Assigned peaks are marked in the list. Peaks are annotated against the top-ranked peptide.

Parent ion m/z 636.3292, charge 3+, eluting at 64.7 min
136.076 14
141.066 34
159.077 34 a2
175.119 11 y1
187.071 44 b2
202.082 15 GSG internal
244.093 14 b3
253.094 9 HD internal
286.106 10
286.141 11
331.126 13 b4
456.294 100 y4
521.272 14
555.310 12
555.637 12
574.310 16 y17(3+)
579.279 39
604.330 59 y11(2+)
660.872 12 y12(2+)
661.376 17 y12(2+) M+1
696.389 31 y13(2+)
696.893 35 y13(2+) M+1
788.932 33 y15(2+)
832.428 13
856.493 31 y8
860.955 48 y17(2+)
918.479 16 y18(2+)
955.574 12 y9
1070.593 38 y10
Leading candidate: ADGSGQAIHDVSGQKPIAR
Estimated probability: 0.99
Formula: C79H131N27O28
Monoisotopic mass: 1905.9657 Da
Precursor error: +0.0 ppm
Share of listed intensity explained: 79%
Source protein: Calpain catalytic domain-containing protein (clp-7, Q9N4B1)
Position in protein: 708-726
Taxon: Caenorhabditis elegans
Stretches of unproven order: G5-Q6, S12-K15, P16-A18

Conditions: The sample comes from Caenorhabditis elegans. Sample details: material: whole animals, neuronal proteins labelled by TurboID; genotype: pan-neuronal pkc-1(A160E) gain of function; pan-neuronal TurboID; time: young adult; extract: streptavidin-enriched proteins, total peptides. The protease used was trypsin. The measurements used Q Exactive HF as the mass spectrometer and HCD for fragmentation.